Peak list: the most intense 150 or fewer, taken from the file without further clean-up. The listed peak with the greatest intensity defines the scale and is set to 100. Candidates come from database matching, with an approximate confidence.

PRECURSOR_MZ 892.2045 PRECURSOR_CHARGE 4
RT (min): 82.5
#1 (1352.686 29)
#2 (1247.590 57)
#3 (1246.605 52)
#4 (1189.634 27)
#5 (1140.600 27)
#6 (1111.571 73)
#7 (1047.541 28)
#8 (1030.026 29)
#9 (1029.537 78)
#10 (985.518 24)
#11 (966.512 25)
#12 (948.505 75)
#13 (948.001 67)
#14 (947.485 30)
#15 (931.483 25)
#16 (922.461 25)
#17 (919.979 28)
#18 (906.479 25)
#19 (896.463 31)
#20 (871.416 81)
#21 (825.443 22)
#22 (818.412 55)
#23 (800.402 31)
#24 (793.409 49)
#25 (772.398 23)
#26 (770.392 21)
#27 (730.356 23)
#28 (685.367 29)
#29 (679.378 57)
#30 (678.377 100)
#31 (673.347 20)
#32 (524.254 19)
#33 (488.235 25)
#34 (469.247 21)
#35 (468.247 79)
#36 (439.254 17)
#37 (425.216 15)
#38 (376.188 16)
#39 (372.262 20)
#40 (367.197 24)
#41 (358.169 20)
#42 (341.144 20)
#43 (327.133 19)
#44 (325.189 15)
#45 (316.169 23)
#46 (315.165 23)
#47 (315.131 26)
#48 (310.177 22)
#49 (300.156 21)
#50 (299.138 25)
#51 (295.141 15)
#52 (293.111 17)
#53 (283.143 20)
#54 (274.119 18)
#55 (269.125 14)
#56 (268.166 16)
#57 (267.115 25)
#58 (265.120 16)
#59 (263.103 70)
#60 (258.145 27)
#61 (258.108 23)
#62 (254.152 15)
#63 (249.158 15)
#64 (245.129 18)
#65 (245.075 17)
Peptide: DFLGEKQIEADVYYGIQTLRASENFPITGYK (90%)
Bonds covered: 13 of 30 | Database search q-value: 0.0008 | Taxon: Bacillus subtilis | Precursor neutral mass: 3564.789 Da | Residues whose order the peaks leave open: D1-F2, G4-Q7, E9-D11, G15-N24, P26-I27, Y30-K31
Fragment matches: y2 = 310.177; y3 = 367.197; y4 = 468.247; y6 = 678.377; y7 = 825.443; y17^2+ = 948.001; y18^2+ = 1029.537; b2 = 263.103; b3 = 376.188; b7 = 818.412; b8 = 931.483; b11 = 1246.605; b12^2+ = 673.347; y8-17 = 922.461; b7-18 = 800.402; int(LGE) = 300.156; int(GEK) = 315.165; y4 isotope = 469.247; y6 isotope = 679.378; y17^2+ isotope = 948.505

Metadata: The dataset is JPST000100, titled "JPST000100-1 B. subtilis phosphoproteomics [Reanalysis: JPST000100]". The sample material stems from Bacillus subtilis. The sample: extract: phosphopeptide enrichment. The peptides result from digestion with trypsin. Acquired on TripleTOF 5600.